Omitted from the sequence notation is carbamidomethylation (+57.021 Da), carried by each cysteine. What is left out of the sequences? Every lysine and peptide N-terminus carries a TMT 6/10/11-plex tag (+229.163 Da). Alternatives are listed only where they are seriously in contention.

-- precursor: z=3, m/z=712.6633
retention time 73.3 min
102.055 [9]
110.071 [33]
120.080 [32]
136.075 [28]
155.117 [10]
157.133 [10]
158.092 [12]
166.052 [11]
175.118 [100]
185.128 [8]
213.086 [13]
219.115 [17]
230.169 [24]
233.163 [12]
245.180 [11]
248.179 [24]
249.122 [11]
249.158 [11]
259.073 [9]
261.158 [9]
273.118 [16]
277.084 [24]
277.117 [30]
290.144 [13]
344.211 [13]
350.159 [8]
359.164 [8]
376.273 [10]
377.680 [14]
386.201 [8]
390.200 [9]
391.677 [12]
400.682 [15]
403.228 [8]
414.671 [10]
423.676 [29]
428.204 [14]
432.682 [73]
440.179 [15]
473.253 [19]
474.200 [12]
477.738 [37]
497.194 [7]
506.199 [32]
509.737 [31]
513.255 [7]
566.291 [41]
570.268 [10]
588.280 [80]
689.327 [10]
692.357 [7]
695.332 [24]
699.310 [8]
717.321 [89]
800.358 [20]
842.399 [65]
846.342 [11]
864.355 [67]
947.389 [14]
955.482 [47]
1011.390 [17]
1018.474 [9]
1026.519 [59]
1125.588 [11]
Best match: NEDEM(+15.99)M(+15.99)VAIFEYIDR
P(correct): 99%
Elemental formula: C89[13C]4H143N20[15N]O32S2
Calculated monoisotopic mass: 2134.9754 Da
Mass error: -3.4 ppm
Bond coverage: 14 of 14
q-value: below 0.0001
Protein's organism: Mus musculus
Precursor neutral mass: 2134.968 Da
Labelled peaks: [(175.118, "y1"), (290.144, "y2"), (403.228, "y3"), (566.291, "y4"), (695.332, "y5"), (842.399, "y6"), (955.482, "y7"), (1026.519, "y8"), (1125.588, "y9"), (344.211, "b1"), (473.253, "b2"), (588.280, "b3"), (717.321, "b4"), (864.355, "b5"), (1011.390, "b6"), (158.092, "y1-NH3"), (273.118, "y2-NH3"), (386.201, "y3-NH3"), (570.268, "b3-H2O"), (699.310, "b4-H2O"), (800.358, "b5-CH4SO"), (846.342, "b5-H2O"), (947.389, "b6-CH4SO"), (689.327, "a4"), (157.133, "int. AI-CO"), (185.128, "int. AI"), (233.163, "int. IF-CO"), (249.122, "int. FE-CO"), (259.073, "int. EM(+15.99)-H2O"), (261.158, "int. IF"), (277.084, "int. EM(+15.99)"), (277.117, "int. FE"), (390.200, "int. IFE"), (440.179, "int. FEY"), (102.055, "E immonium"), (120.080, "F immonium"), (136.075, "Y immonium"), (230.169, "whole tag")]

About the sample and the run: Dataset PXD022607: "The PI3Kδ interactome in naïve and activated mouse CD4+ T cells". Sampled organism(s): Mus musculus. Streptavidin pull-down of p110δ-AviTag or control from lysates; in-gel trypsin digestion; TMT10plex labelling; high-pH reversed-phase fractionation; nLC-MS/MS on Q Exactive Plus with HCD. Sample details: material: CD4+ T cell blasts; extract: streptavidin affinity purification; mixed: p110δ-AviTag vs control pull-down, unstimulated vs TCR-stimulated. The digesting enzyme was trypsin. The fragmentation method was HCD, and the measurements were made on Q Exactive Plus.